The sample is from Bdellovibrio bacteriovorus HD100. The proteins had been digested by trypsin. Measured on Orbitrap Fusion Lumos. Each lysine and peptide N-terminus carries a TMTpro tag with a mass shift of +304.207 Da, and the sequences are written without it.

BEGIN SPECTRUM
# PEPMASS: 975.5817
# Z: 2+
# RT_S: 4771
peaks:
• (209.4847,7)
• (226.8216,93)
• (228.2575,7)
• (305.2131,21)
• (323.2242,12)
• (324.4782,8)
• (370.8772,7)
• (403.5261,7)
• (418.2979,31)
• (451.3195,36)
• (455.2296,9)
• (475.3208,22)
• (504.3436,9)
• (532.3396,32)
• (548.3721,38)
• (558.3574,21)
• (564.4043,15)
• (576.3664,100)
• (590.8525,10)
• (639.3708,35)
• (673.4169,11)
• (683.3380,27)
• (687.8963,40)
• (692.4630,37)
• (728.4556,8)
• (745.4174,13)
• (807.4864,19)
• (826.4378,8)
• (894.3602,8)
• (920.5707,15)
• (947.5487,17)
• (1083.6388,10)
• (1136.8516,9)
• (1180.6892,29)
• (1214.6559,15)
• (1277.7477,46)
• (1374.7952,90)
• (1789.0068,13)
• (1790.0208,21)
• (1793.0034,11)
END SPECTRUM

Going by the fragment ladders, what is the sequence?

For the precursor at m/z 975.5817 in charge state 2+, the neutral mass is 1949.149 Da.

Series: y; read from: C-terminus; start: water plus a proton (19.018):
y1 451.3195: +432.3017 = K(+304.21)
y2 564.4043: +113.0848 = L/I
y3 692.4630: +128.0587 = Q
y4 807.4864: +115.0234 = D
y5 920.5707: +113.0843 = L/I
y6 1083.6388: +163.0681 = Y
y7 1180.6892: +97.0504 = P
y8 1277.7477: +97.0585 = P
y9 1374.7952: +97.0475 = P
From the final y ion to the whole peptide (MH+): 575.36 = an unread stretch

b-ion series, N-terminus onward, starting at 1.007 (a proton):
b1 418.2979: +417.2906 = L/I with the terminal +304.21
b2 475.3208: +57.0229 = G
b3 576.3664: +101.0456 = T
b4 673.4169: +97.0505 = P

The assignment is LGTPPPYLDQLK, and calculation gives its mass as 1949.148 Da. These steps cannot tell L from I.

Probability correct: 99%
Assignments: 305.2131 tag ion, 418.2979 b1, 451.3195 y1, 455.2296 internal-PPPY, 475.3208 b2, 548.3721 a3, 558.3574 b3-18, 564.4043 y2, 576.3664 b3, 590.8525 y7^2+, 639.3708 y8^2+, 673.4169 b4, 683.3380 internal-PPPYLD, 687.8963 y9^2+, 692.4630 y3, 807.4864 y4, 920.5707 y5, 1083.6388 y6, 1180.6892 y7, 1277.7477 y8, 1374.7952 y9